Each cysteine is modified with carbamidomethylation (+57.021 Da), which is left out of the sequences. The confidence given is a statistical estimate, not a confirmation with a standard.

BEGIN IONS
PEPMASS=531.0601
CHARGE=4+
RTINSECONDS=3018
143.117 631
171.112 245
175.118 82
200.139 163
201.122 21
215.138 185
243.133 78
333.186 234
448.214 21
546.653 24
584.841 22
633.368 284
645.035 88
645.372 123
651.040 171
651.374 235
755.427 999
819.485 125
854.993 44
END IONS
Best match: AVELAKPFPGVRPIVVDASR
Assignment confidence: high, 90%
Elemental formula: C97H161N27O26
Monoisotopic mass: 2120.2106 Da
Precursor mass error: +0.3 ppm
Order not fixed by the main ion series: A1-V2, E3-L4, P7-P9, G10-R12, P13-V16, A18-S19
Ion assignments:
- 143.12: a_2
- 171.11: b_2
- 175.12: y_1
- 200.14: internal-AK
- 215.14: internal-EL-CO
- 243.13: internal-EL
- 333.19: y_3
- 448.21: y_4
- 546.65: y_15 3+
- 584.84: y_11 2+
- 633.37: b_12 2+
- 651.04: y_18 3+
- 651.37: y_18 3+ iso1
- 755.43: y_14 2+
- 854.99: y_16 2+

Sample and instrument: The digestion used trypsin. Run on Q Exactive HF.